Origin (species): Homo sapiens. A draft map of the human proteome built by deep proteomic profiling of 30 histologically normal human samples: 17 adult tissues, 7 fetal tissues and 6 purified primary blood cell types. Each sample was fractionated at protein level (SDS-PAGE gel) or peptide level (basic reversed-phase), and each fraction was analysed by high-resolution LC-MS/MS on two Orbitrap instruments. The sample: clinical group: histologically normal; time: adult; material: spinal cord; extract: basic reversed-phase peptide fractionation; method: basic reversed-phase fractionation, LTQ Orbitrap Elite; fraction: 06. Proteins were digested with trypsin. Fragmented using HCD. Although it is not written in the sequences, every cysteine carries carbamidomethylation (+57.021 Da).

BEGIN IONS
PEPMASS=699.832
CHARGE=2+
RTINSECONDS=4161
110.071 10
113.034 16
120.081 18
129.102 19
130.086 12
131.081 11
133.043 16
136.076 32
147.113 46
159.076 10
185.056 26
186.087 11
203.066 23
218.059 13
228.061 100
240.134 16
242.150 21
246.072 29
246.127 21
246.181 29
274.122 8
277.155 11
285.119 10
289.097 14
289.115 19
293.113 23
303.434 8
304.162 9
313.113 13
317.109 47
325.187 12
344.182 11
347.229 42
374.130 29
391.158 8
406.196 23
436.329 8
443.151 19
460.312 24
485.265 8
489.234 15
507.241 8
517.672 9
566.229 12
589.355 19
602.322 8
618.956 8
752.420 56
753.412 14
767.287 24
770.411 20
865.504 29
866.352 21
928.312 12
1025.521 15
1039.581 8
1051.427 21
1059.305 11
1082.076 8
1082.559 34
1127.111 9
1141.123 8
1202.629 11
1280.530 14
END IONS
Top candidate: [Carbamyl]-SDAGCLYELTVK
Confidence in the match: firm, 99%
Mods: carbamylation on the N-terminus; Chemical formula: C59H95N15O22S; Calculated monoisotopic mass: 1397.6497 Da; Cleavages seen: 10 of 11; Organism: Homo sapiens
Ions assigned: y1+ +K (147.113), y2+ +V (246.181), y3+ +T (347.229), y4+ +L (460.312), y5+ +E (589.355), y6+ +Y (752.420), y7+ +L (865.504), y9+ +GC (1082.559), b2+ +[Carbamyl]-SD (246.072), b3+ +A (317.109), b4+ +G (374.130), y1-H2O+ (129.102), y1-NH3+ (130.086), b2-H2O+ (228.061), a3+ (289.115), internal-GC (218.059), internal-CL-CO (246.127), internal-CL (274.122), internal-LY (277.155), internal-AGC (289.097), internal-YE (293.113), internal-ELT (344.182), internal-LYE (406.196), internal-YELT (507.241), internal-CLYE (566.229), imm(C(cam)) (133.043), imm(Y) (136.076)